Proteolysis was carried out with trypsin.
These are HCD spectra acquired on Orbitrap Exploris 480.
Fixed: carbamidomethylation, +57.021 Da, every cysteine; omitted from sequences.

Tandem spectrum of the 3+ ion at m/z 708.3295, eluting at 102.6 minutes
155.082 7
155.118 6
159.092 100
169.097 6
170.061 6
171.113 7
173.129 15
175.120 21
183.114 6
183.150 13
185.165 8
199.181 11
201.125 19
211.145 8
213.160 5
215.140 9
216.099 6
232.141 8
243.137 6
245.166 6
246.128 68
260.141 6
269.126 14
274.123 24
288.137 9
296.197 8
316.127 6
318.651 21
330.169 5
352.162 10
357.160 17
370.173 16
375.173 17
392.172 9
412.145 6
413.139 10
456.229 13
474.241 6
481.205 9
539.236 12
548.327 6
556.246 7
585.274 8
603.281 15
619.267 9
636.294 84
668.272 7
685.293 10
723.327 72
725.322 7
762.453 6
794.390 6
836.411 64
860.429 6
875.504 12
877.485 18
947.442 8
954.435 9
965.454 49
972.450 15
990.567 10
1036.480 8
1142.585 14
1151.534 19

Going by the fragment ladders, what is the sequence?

The precursor is at m/z 708.3295, its charge is 3+, and its neutral mass is 2121.967 Da.

y series, read from the C-terminus, beginning at water plus a proton (19.018):
y1 175.120: +156.102 = R
y2 232.141: +57.021 = G
y3 392.172: +160.031 = C(+57.02)
y4 539.236: +147.064 = F
y5 636.294: +97.058 = P
y6 723.327: +87.033 = S
y7 836.411: +113.084 = L/I
y8 965.454: +129.043 = E
y9 1151.534: +186.080 = W
From the final y ion to the whole peptide (MH+): 971.44 = a gap, left open

Take a proton (1.007) as the start and read the b series from the N-terminus:
b2 274.123: +273.116 = possibly C(+57.02) + L/I, or S + W
b3 375.173: +101.050 = T
b4 474.241: +99.068 = V
b5 603.281: +129.040 = E
b? 972.450: +369.169 = a gap, left open

These singly charged ions give only part of the sequence: <273.116>TVE<369.169>WELSPFCGR. Leu and Ile weigh the same, so both are written L.

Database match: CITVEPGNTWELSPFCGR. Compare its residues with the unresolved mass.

The gap of 273.116 is C(cam)I, calculated 273.115.
The gap of 369.169 is PGNT, calculated 369.165.
Calculated mass 2121.961 Da; observed 2121.967 Da.

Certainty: 0.99
Peak labels: 175.120 -> y1, 232.141 -> y2, 392.172 -> y3, 539.236 -> y4, 636.294 -> y5, 318.651 -> y5++, 723.327 -> y6, 836.411 -> y7, 965.454 -> y8, 1151.534 -> y9, 274.123 -> b2, 375.173 -> b3, 474.241 -> b4, 603.281 -> b5, 972.450 -> b9, 619.267 -> y5-NH3, 947.442 -> y8-H2O, 357.160 -> b3-H2O, 456.229 -> b4-H2O, 585.274 -> b5-H2O, 954.435 -> b9-H2O, 246.128 -> a2, 155.082 -> int PG, 173.129 -> int TV-CO, 183.114 -> int TV-H2O, 201.125 -> int TV, 215.140 -> int IT, 216.099 -> int NT, 243.137 -> int EL, 260.141 -> int TW-CO, 269.126 -> int PGN, 288.137 -> int TW, 330.169 -> int TVE, 370.173 -> int PGNT, 685.293 -> int PGNTWE, 159.092 -> imm. W